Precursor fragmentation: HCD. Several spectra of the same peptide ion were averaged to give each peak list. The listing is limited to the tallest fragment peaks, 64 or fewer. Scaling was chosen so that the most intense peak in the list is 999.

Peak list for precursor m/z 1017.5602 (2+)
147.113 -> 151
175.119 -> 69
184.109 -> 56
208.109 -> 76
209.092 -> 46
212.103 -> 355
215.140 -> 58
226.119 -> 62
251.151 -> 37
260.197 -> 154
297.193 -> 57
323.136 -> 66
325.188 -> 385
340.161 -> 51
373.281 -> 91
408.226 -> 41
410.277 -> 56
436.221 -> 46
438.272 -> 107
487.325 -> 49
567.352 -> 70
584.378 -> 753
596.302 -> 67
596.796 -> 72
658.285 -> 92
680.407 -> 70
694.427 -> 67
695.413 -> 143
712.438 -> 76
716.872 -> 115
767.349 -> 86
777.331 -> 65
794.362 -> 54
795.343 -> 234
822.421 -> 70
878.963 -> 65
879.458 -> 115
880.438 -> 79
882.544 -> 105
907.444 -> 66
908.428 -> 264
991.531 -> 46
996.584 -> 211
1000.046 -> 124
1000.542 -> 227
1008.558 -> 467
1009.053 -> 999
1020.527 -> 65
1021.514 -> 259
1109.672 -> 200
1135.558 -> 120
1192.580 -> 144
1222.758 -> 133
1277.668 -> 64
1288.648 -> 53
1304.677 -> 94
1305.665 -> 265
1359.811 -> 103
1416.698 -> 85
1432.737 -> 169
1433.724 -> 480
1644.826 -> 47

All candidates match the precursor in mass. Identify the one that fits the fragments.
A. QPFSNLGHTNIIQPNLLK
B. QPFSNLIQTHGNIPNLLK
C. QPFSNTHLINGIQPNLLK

Candidate C: QPFSNTHLINGIQPNLLK. Series b and y, matched ions: 7 for A, 6 for B and 13 for C.

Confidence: 99%
Fragment annotation: 147.113 y1; 184.109 internal-PN-CO; 208.109 b2-H2O; 209.092 b2-NH3; 212.103 internal-PN; 226.119 b2; 251.151 internal-HL; 260.197 y2; 325.188 internal-PNL; 340.161 internal-QPN; 373.281 y3; 438.272 internal-PNLL; 487.325 y4; 567.352 y5-NH3; 584.378 y5; 596.302 b11-H2O^2+; 596.796 b11-NH3^2+; 658.285 b6-NH3; 680.407 y12^2+; 695.413 y6-NH3; 712.438 y6; 716.872 b13-H2O^2+; 794.362 b7-H2O; 795.343 b7-NH3; 822.421 b15-H2O^2+; 878.963 b16-H2O^2+; 879.458 b16-NH3^2+; 882.544 y8; 907.444 b8-H2O; 908.428 b8-NH3; 996.584 y9; 1008.558 prec-H2O^2+; 1009.053 prec-NH3^2+; 1020.527 b9-H2O; 1021.514 b9-NH3; 1109.672 y10; 1135.558 b10-NH3; 1192.580 b11-NH3; 1222.758 y11; 1304.677 b12-H2O; 1305.665 b12-NH3; 1359.811 y12; 1432.737 b13-H2O; 1433.724 b13-NH3; 1644.826 b15-NH3